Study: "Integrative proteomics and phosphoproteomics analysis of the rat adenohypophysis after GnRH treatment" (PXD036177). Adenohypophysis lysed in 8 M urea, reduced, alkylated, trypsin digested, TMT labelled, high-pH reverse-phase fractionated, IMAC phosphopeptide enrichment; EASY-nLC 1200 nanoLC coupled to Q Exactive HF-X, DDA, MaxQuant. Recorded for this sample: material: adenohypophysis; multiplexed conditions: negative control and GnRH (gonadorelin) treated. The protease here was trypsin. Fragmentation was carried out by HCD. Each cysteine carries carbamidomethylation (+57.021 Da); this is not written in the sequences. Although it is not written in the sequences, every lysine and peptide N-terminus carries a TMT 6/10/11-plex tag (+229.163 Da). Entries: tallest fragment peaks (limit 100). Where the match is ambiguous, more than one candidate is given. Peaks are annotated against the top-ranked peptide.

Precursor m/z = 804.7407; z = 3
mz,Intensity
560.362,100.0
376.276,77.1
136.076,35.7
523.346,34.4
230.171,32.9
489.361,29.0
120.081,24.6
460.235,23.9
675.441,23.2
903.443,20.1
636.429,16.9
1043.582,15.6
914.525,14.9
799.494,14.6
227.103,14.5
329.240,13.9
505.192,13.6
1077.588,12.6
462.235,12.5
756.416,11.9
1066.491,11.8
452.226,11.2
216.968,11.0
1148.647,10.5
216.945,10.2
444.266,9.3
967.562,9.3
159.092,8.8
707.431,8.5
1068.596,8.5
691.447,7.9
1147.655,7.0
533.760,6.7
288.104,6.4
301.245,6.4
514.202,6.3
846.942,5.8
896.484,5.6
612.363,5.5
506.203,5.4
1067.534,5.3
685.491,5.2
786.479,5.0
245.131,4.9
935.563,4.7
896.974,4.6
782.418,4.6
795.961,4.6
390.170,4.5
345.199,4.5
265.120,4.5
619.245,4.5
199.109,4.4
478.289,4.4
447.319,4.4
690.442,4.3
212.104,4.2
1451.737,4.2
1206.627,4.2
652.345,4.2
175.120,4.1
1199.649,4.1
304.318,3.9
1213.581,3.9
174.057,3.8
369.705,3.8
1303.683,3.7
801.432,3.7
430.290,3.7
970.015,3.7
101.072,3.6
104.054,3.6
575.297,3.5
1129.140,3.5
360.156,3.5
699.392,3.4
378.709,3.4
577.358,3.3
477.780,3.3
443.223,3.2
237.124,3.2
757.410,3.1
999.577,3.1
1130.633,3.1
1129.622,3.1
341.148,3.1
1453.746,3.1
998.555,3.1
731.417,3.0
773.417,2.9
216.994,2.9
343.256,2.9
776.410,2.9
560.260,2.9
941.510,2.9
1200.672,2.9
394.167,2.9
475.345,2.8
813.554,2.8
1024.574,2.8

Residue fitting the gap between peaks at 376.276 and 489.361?
The separation is 113.085, consistent with leucine or isoleucine (L/I) at residue mass 113.084.

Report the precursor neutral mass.
2411.200 Da. Working: subtract the proton mass 1.00728 from the m/z, then multiply by 3.

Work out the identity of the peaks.
imm. M 104.05; imm. F 120.08; imm. Y 136.08; imm. W 159.09; intact tag 230.17; b1 345.20; y1 376.28; b2 444.27; y2 489.36; b4 612.36; y3 675.44; b5 699.39; b6 756.42; y4-H2O 786.48; b7 903.44; y5 967.56; y6 1068.60; y7 1199.65; b9 1213.58

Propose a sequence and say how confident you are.
DVPASGM[Oxidation]YFMTYEWLK, very high

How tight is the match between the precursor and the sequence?
Taking 804.7389 as the calculated m/z, the error equals +2.3 ppm.

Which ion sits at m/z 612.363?
The signal at m/z 612.363 is annotated b4: the first 4 residues (DVPA), charge 1+.